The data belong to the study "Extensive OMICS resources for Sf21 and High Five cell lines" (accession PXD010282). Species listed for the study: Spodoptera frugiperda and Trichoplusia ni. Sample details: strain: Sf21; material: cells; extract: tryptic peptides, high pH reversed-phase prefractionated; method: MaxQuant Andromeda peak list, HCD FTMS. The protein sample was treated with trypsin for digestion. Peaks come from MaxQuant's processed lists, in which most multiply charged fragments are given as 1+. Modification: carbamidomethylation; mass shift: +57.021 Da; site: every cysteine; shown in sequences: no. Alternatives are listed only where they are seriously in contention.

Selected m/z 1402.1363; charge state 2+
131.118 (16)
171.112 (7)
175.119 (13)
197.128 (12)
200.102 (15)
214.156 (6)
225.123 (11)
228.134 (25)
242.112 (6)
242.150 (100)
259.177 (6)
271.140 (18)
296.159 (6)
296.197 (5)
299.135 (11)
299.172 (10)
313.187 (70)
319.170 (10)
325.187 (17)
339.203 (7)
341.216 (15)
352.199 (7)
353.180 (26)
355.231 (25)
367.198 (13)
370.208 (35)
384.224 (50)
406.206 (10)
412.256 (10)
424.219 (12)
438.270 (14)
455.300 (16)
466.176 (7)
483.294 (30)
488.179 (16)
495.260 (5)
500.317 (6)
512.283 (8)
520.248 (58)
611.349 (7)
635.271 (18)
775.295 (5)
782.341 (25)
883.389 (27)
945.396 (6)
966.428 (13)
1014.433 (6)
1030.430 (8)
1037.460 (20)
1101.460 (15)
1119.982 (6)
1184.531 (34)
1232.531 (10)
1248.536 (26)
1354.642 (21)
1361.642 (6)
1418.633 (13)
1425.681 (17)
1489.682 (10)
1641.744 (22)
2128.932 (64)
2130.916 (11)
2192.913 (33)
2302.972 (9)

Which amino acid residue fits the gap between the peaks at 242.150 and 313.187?
Delta = 71.037; match: alanine (A) (residue mass 71.037).

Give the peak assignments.
  175.119 y1
  319.170 y3
  406.206 y4
  520.248 y5
  635.271 y6
  782.341 y7
  883.389 y8
  1030.430 y9
  1101.460 y10
  1248.536 y11
  1418.633 y13
  1489.682 y14
  2192.913 y21
  242.150 b2
  313.187 b3
  384.224 b4
  483.294 b5
  611.349 b6
  966.428 y9-CH4SO
  1037.460 y10-CH4SO
  1184.531 y11-CH4SO
  1354.642 y13-CH4SO
  1425.681 y14-CH4SO
  1641.744 y16-CH4SO
  2128.932 y21-CH4SO
  2302.972 y22-H2O
  225.123 b2-NH3
  296.159 b3-NH3
  367.198 b4-NH3
  214.156 a2
  455.300 a5
  171.112 int AV
  200.102 int QA
  228.134 int VQ
  242.112 int PGS
  271.140 int QAA
  299.172 int AVQ
  325.187 int VQP
  370.208 int QAAV
  488.179 int PGSMD

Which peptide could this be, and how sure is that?
LQAAVQPGSMDSEAGIFAM[Oxidation]TFDNSGSR
Estimated confidence: confident, 99%

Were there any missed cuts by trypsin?
Missed cleavages: none.

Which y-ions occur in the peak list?
y1, y3, y4, y5, y6, y7, y8, y9, y10, y11, y13, y14 and y21.

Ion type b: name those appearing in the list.
b2, b3, b4, b5 and b6.